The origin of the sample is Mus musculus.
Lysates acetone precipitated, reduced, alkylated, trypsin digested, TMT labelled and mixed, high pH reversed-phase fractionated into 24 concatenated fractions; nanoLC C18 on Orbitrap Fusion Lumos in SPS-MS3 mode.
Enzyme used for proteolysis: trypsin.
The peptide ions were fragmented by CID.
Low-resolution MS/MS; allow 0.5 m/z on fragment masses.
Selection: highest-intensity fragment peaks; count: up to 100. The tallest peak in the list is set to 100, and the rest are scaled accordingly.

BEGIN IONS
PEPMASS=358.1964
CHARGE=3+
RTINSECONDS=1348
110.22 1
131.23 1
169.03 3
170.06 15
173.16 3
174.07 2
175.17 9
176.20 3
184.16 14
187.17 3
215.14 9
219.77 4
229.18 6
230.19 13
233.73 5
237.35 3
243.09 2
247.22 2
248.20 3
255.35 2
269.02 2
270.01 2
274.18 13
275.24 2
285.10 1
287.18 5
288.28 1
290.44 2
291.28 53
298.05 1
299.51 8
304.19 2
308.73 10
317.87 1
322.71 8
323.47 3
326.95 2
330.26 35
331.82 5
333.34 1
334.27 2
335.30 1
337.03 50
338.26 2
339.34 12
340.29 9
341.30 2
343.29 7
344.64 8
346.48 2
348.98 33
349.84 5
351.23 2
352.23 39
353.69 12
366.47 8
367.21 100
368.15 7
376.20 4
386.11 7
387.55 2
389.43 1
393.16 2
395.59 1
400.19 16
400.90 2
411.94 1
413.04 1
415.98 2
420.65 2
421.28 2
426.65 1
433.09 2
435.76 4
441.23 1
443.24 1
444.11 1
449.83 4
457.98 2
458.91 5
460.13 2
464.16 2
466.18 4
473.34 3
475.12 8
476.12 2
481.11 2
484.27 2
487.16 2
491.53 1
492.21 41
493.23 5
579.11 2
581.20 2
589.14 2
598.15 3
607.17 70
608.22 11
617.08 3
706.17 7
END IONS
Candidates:
  [TMT6plex]-HVMDSVR - 70%
Measured neutral mass: 1071.567 Da
Peak assignments: 175.17 is y_1, 184.16 is b_1^2, 274.18 is y_2, 299.51 is b_3^2, 339.34 is a_1, 344.64 is y_6-18^2, 352.23 is parent-18^3, 353.69 is y_6^2, 367.21 is b_1, 368.15 is b_1 M+1, 400.19 is b_5^2, 449.83 is b_6^2, 466.18 is b_2, 607.17 is y_5, 608.22 is y_5 M+1